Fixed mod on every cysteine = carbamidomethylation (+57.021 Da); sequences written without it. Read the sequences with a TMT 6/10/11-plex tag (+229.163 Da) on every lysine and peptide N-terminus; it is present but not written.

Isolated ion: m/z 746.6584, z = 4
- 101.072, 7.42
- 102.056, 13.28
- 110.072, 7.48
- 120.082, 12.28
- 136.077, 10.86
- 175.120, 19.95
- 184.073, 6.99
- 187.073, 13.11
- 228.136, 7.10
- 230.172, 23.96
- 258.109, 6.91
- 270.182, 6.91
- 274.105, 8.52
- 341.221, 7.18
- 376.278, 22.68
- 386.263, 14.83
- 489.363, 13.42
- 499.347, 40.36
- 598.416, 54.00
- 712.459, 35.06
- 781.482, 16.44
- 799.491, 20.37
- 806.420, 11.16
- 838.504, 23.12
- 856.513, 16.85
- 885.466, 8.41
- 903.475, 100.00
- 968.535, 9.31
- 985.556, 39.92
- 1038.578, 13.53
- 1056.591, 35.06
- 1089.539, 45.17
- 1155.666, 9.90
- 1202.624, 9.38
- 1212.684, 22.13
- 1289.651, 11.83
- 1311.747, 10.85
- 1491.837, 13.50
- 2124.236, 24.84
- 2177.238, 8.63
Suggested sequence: GVLVNSGEAVGVIAAQSIGEPGTQLTMR
Confidence: 99%
Competing matches: none
Chemical formula: C125[13C]4H220N35[15N]O42S
Calculated mass: 2982.6011 Da
Mass error: +1.1 ppm
Matched intensity: 85%
Protein match: DNA-directed RNA polymerase subunit beta' (rpoC, Q0K607)
Observed mass: 2982.604 Da
Stretches of unproven order: G1-V2, I13-Q16, G19-E20, G22-M27
Annotation: 101.072 is imm Q, 102.056 is imm E, 175.120 is y(1), 187.073 is int(GE), 228.136 is int(AVG), 230.172 is intact tag, 258.109 is int(GEA), 270.182 is int(GVI), 274.105 is int(SGE), 341.221 is int(GVIA), 386.263 is b(2), 499.347 is b(3), 598.416 is b(4), 712.459 is b(5), 781.482 is b(6)-H2O, 799.491 is b(6), 806.420 is y(7), 838.504 is b(7)-H2O, 856.513 is b(7), 885.466 is y(8)-H2O, 903.475 is y(8), 968.535 is b(8)-NH3, 985.556 is b(8), 1038.578 is b(9)-H2O, 1056.591 is b(9), 1089.539 is y(10), 1155.666 is b(10), 1202.624 is y(11), 1212.684 is b(11), 1289.651 is y(12), 1311.747 is b(12)

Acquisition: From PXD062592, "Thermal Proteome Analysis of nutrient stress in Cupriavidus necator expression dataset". Taxonomy: Cupriavidus necator H16. Recorded for this sample: strain: H16; material: cells. Digested with trypsin. Spectrometer: Q Exactive. Where isotope peaks gave a fragment's charge, it was converted to its singly charged m/z.